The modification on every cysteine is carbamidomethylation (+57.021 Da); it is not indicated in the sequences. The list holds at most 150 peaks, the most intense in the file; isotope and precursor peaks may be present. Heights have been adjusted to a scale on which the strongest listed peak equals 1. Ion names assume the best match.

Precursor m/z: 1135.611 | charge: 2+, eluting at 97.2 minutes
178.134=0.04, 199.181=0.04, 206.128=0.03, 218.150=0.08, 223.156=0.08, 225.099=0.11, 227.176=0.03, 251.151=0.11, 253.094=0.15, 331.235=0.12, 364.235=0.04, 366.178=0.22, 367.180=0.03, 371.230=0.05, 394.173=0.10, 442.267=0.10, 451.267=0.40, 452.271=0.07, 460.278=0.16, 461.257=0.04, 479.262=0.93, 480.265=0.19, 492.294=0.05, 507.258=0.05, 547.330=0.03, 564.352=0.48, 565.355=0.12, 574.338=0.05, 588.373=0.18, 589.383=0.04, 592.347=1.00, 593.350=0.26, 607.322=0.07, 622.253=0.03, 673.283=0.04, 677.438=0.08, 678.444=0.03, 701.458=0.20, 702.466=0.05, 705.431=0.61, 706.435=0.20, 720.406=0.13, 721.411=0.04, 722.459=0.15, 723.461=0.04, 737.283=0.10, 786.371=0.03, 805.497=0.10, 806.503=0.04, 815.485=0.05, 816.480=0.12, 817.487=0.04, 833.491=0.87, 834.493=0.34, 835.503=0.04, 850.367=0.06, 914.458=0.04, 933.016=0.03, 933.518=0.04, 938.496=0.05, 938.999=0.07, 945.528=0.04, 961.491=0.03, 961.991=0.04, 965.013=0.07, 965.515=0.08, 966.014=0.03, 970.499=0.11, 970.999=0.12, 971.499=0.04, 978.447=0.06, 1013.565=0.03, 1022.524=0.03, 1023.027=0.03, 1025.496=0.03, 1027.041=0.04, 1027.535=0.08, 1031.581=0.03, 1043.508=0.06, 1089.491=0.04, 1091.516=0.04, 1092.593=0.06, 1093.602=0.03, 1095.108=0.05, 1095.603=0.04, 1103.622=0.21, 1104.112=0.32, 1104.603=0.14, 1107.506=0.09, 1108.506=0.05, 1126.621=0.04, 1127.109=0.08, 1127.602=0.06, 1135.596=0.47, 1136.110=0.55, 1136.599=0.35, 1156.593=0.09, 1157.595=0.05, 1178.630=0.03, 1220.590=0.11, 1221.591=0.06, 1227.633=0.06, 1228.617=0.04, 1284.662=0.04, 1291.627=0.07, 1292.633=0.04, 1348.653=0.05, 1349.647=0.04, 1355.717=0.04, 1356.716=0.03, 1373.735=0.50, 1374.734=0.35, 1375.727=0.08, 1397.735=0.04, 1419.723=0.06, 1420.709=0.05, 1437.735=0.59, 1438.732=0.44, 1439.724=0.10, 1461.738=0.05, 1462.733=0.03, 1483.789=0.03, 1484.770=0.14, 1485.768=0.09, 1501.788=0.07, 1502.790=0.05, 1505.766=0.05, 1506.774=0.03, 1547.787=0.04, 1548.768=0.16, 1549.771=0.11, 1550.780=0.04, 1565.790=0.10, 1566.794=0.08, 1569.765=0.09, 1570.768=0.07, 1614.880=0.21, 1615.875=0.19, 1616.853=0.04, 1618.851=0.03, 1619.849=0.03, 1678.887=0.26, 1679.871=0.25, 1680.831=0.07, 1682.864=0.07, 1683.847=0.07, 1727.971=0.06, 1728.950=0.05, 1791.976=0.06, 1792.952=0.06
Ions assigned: b5 592.347 | b4 479.262 | b7 833.491 | b6 705.431 | y12 1437.735 | y12-CH4SO 1373.735 | a5 564.352 | y12 iso1 1438.732 | a4 451.267 | y12-CH4SO iso1 1374.734 | b7 iso1 834.493 | b5 iso1 593.350 | y14 1678.887 | int LDH 366.178 | y14-CH4SO 1614.880 | b6 iso1 706.435 | y6 701.458 | b4 iso1 480.265 | y14-CH4SO iso1 1615.875 | y5 588.373 | y4 460.278 | y13-NH3 1548.768 | int DH 253.094 | b16^2 iso1 970.999 | y7 816.480 | y3 331.235 | a5 iso1 565.355 | b16^2 970.499 | int DH-CO 225.099 | int HI 251.151 | y13-NH3 iso1 1549.771 | int PTM[Oxidation]FED 737.283 | y12 iso2 1439.724 | a7 805.497 | y4-H2O 442.267 | y13 1565.790 | b13 1569.765 | int HI-CO 223.156 | precursor-NH3^2 1127.109 | y2 218.150 | a6 677.438 | y16^2 iso1 965.515 | y13 iso1 1566.794 | y12-CH4SO iso2 1375.727 | b17^2 iso1 1027.535 | a4 iso1 452.271 | b13 iso1 1570.768 | y13-CH4SO 1501.788 | y16^2 965.013 | b14 1682.864 | y9 1092.593 | y12-H2O 1419.723 | precursor-NH3^2 iso1 1127.602 | y15 1791.976 | y15-CH4SO 1727.971 | int HILQ 492.294 | int IKE 371.230 | y6 iso1 702.466 | y13-CH4SO iso1 1502.790 | b5-H2O 574.338 | b13-CH4SO 1505.766 | b7-H2O 815.485 | b16-NH3^2 961.991 | int HIL 364.235 | b16^2 iso2 971.499 | b17^2 1027.041 | b7 iso2 835.503 | b4-H2O 461.257 | y7 iso1 817.487 | a2 199.181 | y16-CH4SO^2 iso1 933.518 | y13-H2O 1547.787 | a7 iso1 806.503 | y8 945.528 | y13-NH3 iso2 1550.780 | b16-H2O^2 961.491 | b14-CH4SO iso1 1619.849 | y17^2 1022.524 | b14-CH4SO 1618.851 | a6 iso1 678.444 | b10 1178.630 | b2 227.176 | int PTM[Oxidation]FE 622.253 | int LDH iso1 367.180 | y17^2 iso1 1023.027 | y9 iso1 1093.602 | y16-CH4SO^2 933.016 | b13-CH4SO iso1 1506.774 | y16^2 iso2 966.014
Ranking:
1. LLDHILQPTM[Oxidation]FEDIKEIAK (confidence 0.99)
Modifications: oxidation on M10
Elemental formula: C103H168N24O31S
Calculated monoisotopic mass: 2269.2028 Da
Cleavages seen: 14 of 18
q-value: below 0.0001

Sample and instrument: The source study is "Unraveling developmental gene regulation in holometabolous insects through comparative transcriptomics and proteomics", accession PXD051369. The material is from Bombyx mori. The sample: material: whole animal; time: pupa, day 3 post-pupation; stage: pupa. Proteins were cut into peptides with trypsin. Precursors were fragmented using HCD; instrument: Orbitrap Exploris 480.